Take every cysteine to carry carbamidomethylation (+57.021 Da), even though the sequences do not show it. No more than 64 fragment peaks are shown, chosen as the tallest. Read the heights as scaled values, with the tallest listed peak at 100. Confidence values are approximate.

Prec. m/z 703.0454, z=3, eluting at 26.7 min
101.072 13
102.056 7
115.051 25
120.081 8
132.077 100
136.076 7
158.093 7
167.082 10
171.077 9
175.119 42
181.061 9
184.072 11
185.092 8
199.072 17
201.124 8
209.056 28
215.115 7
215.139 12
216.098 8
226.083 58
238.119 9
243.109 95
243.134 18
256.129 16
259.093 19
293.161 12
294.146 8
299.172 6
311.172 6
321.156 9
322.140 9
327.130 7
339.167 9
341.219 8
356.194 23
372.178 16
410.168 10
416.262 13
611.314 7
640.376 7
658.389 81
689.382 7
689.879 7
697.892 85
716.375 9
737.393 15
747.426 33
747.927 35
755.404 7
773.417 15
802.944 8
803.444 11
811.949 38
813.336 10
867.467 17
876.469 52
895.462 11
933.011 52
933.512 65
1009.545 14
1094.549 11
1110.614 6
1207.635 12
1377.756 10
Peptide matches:
1. NQLEEVPSALPRN[Deamidated]LEQLR | very high, 99%
Molecular formula: C90H151N27O31; Monoisotopic mass: 2106.1069 Da; Explained intensity: 71%; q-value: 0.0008; Measured neutral mass: 2106.114 Da
Peak identities:
immonium Q 101.072
immonium E 102.056
y1-NH3 158.093
internal PS-H2O 167.082
y1 175.119
internal PS 185.092
a2 215.115
internal LE-CO 215.139
b2-NH3 226.083
internal PSA-H2O 238.119
b2 243.109
internal LE 243.134
internal PSA 256.129
internal EE 259.093
b3-NH3 339.167
b3 356.194
internal LEE 372.178
y3 416.262
internal PRN[Deamidated]LE 611.314
y5-H2O 640.376
y5 658.389
y12-NH3²⁺ 689.382
y12-NH3²⁺ 13C 689.879
y12²⁺ 697.892
y13²⁺ 747.426
y13²⁺ 13C 747.927
y6-H2O 755.404
y6 773.417
y14-H2O²⁺ 802.944
y14-H2O²⁺ 13C 803.444
y14²⁺ 811.949
y15-H2O²⁺ 867.467
y15²⁺ 876.469
y16²⁺ 933.011
y16²⁺ 13C 933.512
y8-NH3 1009.545
y12-NH3 1377.756

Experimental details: organism=Homo sapiens. Conditions of this sample: material: articular cartilage; extract: deep zone. Protein cleavage by trypsin. Instrument | Q Exactive.